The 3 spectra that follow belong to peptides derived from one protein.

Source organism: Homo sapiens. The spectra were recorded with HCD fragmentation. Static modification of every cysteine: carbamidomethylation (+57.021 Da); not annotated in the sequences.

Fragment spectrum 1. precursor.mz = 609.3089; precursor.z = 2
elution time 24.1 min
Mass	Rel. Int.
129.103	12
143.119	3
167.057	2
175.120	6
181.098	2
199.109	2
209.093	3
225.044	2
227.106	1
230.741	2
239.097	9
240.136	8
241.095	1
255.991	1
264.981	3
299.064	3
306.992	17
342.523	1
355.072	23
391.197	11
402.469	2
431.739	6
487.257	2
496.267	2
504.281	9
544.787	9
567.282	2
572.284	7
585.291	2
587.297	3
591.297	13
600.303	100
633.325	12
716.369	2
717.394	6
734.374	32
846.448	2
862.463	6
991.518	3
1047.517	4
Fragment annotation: y1 175.12 | a2 199.11 | b2-H2O 209.09 | b2 227.11 | y3 391.20 | y7++ 431.74 | y4-NH3 487.26 | y4 504.28 | y9++ 544.79 | b5-H2O 567.28 | b5 585.29 | parent-H2O++ 600.30 | y5 633.33 | y6-H2O 716.37 | y6 734.37 | y7 862.46 | y8 991.52
Ranked matches:
* EPEKTELSER - 99%

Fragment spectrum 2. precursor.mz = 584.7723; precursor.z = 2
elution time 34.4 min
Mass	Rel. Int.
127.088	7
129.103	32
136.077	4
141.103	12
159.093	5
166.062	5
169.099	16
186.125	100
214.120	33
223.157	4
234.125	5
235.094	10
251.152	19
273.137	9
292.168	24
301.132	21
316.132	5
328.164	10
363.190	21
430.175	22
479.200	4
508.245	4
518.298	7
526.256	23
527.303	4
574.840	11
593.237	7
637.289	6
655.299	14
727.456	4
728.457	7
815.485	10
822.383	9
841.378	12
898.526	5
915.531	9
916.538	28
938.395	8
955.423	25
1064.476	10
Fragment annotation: imm(Y) 136.08 | imm(W) 159.09 | a2 186.13 | b2 214.12 | y2 235.09 | int NW-CO 273.14 | int YK 292.17 | int NW 301.13 | int WE 316.13 | b3 328.16 | y3 363.19 | int NWE 430.18 | int WEY 479.20 | y4-H2O 508.25 | y4 526.26 | int NWEY 593.24 | y5-H2O 637.29 | y5 655.30 | y6 841.38 | y7-NH3 938.40 | y7 955.42
Ranked matches:
* NVNWEYKTD - 99%

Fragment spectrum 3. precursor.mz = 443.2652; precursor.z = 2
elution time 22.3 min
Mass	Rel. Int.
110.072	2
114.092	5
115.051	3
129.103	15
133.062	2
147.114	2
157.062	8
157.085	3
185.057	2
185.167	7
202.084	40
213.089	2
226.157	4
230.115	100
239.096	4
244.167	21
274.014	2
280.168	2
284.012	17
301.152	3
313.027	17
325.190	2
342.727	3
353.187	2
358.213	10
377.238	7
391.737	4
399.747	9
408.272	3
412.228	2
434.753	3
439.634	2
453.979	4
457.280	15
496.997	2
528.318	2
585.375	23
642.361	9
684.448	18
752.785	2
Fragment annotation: y1-H2O 129.10 | y1 147.11 | b2-NH3 185.06 | b2 202.08 | y2-H2O 226.16 | y2 244.17 | b3 301.15 | y6++ 342.73 | y3 358.21 | y7++ 399.75 | parent-NH3++ 434.75 | y4 457.28 | b5 528.32 | y5 585.38 | b6 642.36 | y6 684.45
Ranked matches:
* SNVKVNPK - 99%

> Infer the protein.
Peptidylprolyl isomerase domain and WD repeat-containing protein 1 (PPWD1, Q96BP3).

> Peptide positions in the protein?
EPEKTELSER (21-30), NVNWEYKTD (262-270), SNVKVNPK (623-630).

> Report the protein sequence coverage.
They account for 27 of the protein's 646 residues (4%).